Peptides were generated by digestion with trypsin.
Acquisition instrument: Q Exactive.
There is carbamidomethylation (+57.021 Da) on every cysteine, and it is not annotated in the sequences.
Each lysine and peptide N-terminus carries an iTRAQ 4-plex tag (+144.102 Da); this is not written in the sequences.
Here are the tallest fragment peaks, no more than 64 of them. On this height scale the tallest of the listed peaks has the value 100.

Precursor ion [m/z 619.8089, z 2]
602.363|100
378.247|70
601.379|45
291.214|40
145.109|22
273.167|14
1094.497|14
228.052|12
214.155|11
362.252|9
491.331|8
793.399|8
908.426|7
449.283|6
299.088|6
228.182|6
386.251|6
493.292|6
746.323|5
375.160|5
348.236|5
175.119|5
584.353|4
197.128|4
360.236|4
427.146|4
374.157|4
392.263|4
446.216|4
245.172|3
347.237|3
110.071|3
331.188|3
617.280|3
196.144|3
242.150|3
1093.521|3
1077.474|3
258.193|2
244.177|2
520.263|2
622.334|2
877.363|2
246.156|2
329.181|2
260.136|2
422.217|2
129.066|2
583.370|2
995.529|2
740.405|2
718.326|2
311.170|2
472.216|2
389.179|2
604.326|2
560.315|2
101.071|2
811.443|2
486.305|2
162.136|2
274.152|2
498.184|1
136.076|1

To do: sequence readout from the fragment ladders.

The precursor's neutral mass is 1237.603 Da, given m/z 619.8089 and charge 2+.

Stepping through the y ions from the C-terminus, beginning from water plus a proton (19.018):
y1 291.214: +272.196 = K(+144.10)
y2 362.252: +71.038 = A
y3 493.292: +131.040 = M
y4 622.334: +129.042 = E
y6 793.399: +171.065 = possibly G + N (order not shown)
y7 908.426: +115.027 = D
Mass difference, last y ion to MH+: 330.18 = W with the terminal +144.10

b-ion series, N-terminus onward, starting at 1.007 (a proton):
b1 331.188: +330.181 = W with the terminal +144.10
b2 446.216: +115.028 = D
b4 617.280: +171.064 = possibly G + N (order not shown)
b5 746.323: +129.043 = E
b6 877.363: +131.040 = M
Delta (MH+ - H2O - last b): 343.24 = possibly A + K(+144.10) (order not shown)

So far the sequence reads WD[171.064]EMAK, with masses in place of the unread parts.

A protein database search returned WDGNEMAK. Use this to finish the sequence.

- GN: calculated 171.064, observed 171.064
Its calculated mass is 1237.600 Da, and the precursor gives 1237.603.

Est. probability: 99%
Marked peaks:
291.214  y1
362.252  y2
493.292  y3
622.334  y4
793.399  y6
908.426  y7
331.188  b1
446.216  b2
617.280  b4
746.323  b5
877.363  b6
604.326  y4-18
718.326  a5
145.109  cleaved tag